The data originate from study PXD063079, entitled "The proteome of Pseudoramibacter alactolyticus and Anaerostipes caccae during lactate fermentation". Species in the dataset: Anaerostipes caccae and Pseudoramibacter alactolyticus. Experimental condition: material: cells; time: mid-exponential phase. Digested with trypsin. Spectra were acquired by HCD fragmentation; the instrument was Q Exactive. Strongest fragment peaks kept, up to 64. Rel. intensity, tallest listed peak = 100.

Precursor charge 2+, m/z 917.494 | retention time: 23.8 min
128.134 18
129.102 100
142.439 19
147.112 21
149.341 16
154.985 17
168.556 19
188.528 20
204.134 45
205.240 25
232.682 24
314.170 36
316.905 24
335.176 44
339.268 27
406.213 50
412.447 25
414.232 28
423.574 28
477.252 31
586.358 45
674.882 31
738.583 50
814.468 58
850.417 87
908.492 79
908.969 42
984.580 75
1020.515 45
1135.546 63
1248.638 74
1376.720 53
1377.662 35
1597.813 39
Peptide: KITDKLDAVGNTTAAMGK
Estimated confidence: very high, 99%
Intensity explained: 65%
Protein's organism: Anaerostipes caccae
Measured neutral mass: 1832.973 Da
Peaks accounted for: 129.102: y1-H2O, 147.112: y1, 204.134: y2, 335.176: y3, 406.213: y4, 477.252: y5, 586.358: b5, 814.468: b7, 850.417: y9, 908.492: prec-H2O^2, 908.969: prec-NH3^2, 984.580: b9, 1020.515: y11, 1135.546: y12, 1248.638: y13, 1376.720: y14